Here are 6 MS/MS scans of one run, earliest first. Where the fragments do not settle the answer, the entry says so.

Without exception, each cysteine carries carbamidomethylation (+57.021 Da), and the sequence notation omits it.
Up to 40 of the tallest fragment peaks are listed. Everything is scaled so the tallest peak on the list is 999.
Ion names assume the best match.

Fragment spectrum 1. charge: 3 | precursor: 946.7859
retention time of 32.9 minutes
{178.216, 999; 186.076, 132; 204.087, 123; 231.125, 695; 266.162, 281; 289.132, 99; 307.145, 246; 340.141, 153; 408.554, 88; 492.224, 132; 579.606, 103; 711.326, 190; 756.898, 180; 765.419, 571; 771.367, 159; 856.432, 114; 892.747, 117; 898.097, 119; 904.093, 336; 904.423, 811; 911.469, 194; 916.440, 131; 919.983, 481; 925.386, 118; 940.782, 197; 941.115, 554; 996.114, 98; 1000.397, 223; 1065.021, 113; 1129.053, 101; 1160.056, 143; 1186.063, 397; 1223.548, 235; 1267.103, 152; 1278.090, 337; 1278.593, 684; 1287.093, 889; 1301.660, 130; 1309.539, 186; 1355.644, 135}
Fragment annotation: 307.15 y2 | 492.22 y4 | 765.42 y13²⁺ | 919.98 y16²⁺ | 1129.05 y19²⁺ | 1186.06 y20²⁺ | 1287.09 y21²⁺ | 1355.64 y22²⁺ | 904.09 y22³⁺ | 266.16 b2 | 711.33 b5 | 1000.40 b7 | 1309.54 b10 | 289.13 y2-H2O | 756.90 y13-NH3²⁺ | 911.47 y16-NH3²⁺ | 1278.09 y21-H2O²⁺ | 1278.59 y21-NH3²⁺ | 940.78 precursor-H2O³⁺ | 941.12 precursor-NH3³⁺ | 340.14 int(HW(ox)) | 904.42 y22³⁺ M+1
Leading candidate: KHW(ox)NECEPPDSRRPSEIVIGQCK, 40%

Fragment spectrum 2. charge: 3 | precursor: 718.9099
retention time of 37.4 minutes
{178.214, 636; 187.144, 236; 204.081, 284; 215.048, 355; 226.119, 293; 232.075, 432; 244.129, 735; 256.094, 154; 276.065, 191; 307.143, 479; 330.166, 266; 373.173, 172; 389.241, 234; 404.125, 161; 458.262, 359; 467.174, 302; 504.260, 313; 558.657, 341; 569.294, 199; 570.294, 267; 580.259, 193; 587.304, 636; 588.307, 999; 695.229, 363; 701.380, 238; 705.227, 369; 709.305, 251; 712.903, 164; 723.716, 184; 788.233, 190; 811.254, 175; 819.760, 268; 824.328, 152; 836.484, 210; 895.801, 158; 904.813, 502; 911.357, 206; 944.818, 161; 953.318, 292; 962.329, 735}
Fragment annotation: 307.14 y2 | 467.17 y3 | 580.26 y4 | 709.31 y5 | 824.33 y6 | 911.36 y7 | 819.76 y13²⁺ | 904.81 y15²⁺ | 962.33 y16²⁺ | 695.23 y17³⁺ | 232.08 b2 | 404.13 b4 | 811.25 y13-NH3²⁺ | 895.80 y15-H2O²⁺ | 953.32 y16-H2O²⁺ | 204.08 a2 | 712.90 precursor-H2O³⁺
Leading candidate: ACDGINDCGDQSDELCCK, carrying a calcium ion in place of two protons (+37.947 Da) at an undetermined site, 90%

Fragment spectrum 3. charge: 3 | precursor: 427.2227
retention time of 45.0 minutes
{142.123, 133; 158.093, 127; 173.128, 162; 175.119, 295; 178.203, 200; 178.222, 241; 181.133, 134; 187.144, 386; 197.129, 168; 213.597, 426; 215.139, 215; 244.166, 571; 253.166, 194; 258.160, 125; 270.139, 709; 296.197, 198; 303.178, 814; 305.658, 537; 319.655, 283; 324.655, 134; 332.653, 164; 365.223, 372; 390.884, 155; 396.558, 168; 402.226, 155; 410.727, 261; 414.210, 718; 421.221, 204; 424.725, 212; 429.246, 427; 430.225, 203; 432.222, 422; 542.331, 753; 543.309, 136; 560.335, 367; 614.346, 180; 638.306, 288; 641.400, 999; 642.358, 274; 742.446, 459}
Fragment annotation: -
Leading candidate: unassigned

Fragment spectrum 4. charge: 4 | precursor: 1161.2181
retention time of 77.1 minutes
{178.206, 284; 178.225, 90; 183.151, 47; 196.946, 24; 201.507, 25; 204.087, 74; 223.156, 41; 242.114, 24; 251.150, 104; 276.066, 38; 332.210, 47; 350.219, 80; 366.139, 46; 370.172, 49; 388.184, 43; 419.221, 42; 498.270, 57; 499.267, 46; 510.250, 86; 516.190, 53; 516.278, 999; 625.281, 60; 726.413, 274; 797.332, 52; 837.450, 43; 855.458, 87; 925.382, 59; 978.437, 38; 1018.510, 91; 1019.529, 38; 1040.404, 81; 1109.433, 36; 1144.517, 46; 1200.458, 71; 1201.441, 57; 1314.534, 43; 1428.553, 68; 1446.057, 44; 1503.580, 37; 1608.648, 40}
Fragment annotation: 419.22 y4 | 516.28 y5 | 726.41 y7 | 855.46 y8 | 1018.51 y9 | 251.15 b2 | 350.22 b3 | 510.25 b4 | 625.28 b5 | 797.33 b7 | 925.38 b8 | 1040.40 b9 | 1200.46 b10 | 1428.55 b12 | 498.27 y5-H2O | 837.45 y8-H2O | 332.21 b3-H2O | 223.16 a2 | 242.11 int(PGS) | 276.07 int(CN(deam)) | 370.17 int(PGSQ)
Leading candidate: HLVCN(deam)GDQDCLDGSDEDDCEDVRAIDEDCSQYEPIPGSQK, 90%
Modifications: deamidation on N5; Calculated mass: 4640.8432 Da; Intensity explained: 69%

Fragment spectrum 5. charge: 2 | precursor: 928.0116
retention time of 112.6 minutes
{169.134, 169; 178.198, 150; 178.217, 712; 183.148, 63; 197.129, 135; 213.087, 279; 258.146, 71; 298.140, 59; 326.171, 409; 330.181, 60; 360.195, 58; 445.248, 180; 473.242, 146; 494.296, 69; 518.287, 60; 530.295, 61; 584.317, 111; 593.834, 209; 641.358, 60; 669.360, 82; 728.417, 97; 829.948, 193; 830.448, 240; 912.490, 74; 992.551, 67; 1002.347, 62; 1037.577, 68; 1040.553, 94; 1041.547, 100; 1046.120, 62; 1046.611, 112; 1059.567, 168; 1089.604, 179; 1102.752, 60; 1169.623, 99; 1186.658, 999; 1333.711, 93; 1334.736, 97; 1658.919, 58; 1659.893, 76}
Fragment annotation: 992.55 y8 | 1089.60 y9 | 1186.66 y10 | 593.83 y10²⁺ | 829.95 y14²⁺ | 197.13 b2 | 669.36 b6 | 258.15 y2-NH3 | 1169.62 y10-NH3 | 169.13 a2 | 326.17 int(PDL) | 473.24 int(PDLF) | 584.32 int(PPNFK) | 830.45 y14²⁺ M+1
Leading candidate: PVPDLFPPNFKSQLQK, 90%
Modifications: none; Calculated mass: 1854.0040 Da; Intensity explained: 51%; Specificity: one end was not made by the enzyme

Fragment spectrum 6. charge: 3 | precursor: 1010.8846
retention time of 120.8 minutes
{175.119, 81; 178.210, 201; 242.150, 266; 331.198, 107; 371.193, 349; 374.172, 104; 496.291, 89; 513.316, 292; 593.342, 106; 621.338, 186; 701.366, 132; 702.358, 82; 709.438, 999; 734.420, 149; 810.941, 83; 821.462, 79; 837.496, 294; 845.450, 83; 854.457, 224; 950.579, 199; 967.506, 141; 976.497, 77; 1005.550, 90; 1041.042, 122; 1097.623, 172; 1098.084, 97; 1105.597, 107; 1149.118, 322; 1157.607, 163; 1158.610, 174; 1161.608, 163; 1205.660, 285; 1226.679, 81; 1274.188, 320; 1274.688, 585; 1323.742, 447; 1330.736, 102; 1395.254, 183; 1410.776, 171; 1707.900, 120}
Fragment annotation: 175.12 y1 | 513.32 y4 | 709.44 y6 | 837.50 y7 | 950.58 y8 | 1323.74 y11 | 1410.78 y12 | 1105.60 y19²⁺ | 1149.12 y20²⁺ | 1205.66 y21²⁺ | 1274.19 y22²⁺ | 1330.74 y23²⁺ | 1395.25 y24²⁺ | 242.15 b2 | 371.19 b3 | 621.34 b5 | 734.42 b6 | 810.94 b14²⁺ | 1707.90 b15 | 854.46 b15²⁺ | 967.51 b17²⁺ | 1041.04 b18²⁺ | 1161.61 b20²⁺ | 496.29 y4-NH3 | 1274.69 b11-NH3 | 845.45 b15-H2O²⁺ | 593.34 a5 | 374.17 int(PEF)
Leading candidate: LQELHLSSNRLESLSPEFLQPVPQLR, 75%

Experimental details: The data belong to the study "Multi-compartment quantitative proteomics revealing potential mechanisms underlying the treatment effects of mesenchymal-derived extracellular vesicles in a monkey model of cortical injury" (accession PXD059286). The origin of the sample is Macaca mulatta. Sample conditions: material: depleted plasma; health: cortical injury of primary motor cortex; time: 14 days after injury (before second infusion). The proteins underwent trypsin digestion. Acquired on Orbitrap Fusion Lumos with HCD.